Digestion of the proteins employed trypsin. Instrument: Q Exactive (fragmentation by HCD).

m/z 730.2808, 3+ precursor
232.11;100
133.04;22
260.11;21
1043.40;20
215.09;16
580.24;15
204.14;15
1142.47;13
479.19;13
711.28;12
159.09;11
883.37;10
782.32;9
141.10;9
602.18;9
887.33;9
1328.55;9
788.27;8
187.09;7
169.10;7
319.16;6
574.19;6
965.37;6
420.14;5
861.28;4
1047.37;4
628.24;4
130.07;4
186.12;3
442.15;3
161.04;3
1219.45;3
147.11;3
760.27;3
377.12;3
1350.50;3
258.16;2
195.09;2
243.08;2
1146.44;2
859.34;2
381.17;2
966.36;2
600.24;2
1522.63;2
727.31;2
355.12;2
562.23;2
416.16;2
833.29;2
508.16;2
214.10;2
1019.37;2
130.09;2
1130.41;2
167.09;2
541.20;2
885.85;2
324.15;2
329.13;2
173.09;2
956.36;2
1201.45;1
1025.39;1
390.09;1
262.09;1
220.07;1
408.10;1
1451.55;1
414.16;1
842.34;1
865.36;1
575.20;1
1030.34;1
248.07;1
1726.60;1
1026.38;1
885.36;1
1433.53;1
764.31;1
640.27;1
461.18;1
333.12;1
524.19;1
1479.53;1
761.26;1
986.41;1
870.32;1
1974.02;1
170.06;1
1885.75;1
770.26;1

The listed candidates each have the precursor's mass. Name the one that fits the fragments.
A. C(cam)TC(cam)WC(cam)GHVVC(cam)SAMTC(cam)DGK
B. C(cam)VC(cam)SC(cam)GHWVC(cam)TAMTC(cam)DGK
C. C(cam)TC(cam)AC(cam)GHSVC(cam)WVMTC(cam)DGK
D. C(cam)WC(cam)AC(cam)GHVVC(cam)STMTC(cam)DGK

B, that is, C(cam)VC(cam)SC(cam)GHWVC(cam)TAMTC(cam)DGK.

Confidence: high
Labelled peaks:
y1-NH3	130.09
a1	133.04
y1	147.11
immonium W	159.09
internal-GH-CO	167.09
internal-TA	173.09
y2-H2O	186.12
internal-GH	195.09
y2	204.14
internal-C(cam)S-CO	220.07
a2	232.11
internal-C(cam)S	248.07
b2	260.11
internal-C(cam)T	262.09
y3	319.16
internal-HW	324.15
internal-C(cam)TA	333.12
internal-C(cam)GH	355.12
internal-TC(cam)D	377.12
internal-GHW	381.17
internal-C(cam)SC(cam)-H2O	390.09
internal-C(cam)SC(cam)	408.10
b3	420.14
internal-SC(cam)GH	442.15
y4-H2O	461.18
y4	479.19
internal-MTC(cam)D	508.16
b8^2	524.19
internal-C(cam)GHW	541.20
y5-H2O	562.23
y5	580.24
y6	711.28
y7-H2O	764.31
y7	782.32
a7	833.29
b7	861.28
y8-H2O	865.36
y8	883.37
y15^2	885.36
y15^2 isotope	885.85
y16-H2O^2	956.36
y16^2	965.37
a8	1019.37
y9-H2O	1025.39
y9-NH3	1026.38
y9	1043.40
b8	1047.37
y10	1142.47
b9	1146.44
y11	1328.55
y13	1522.63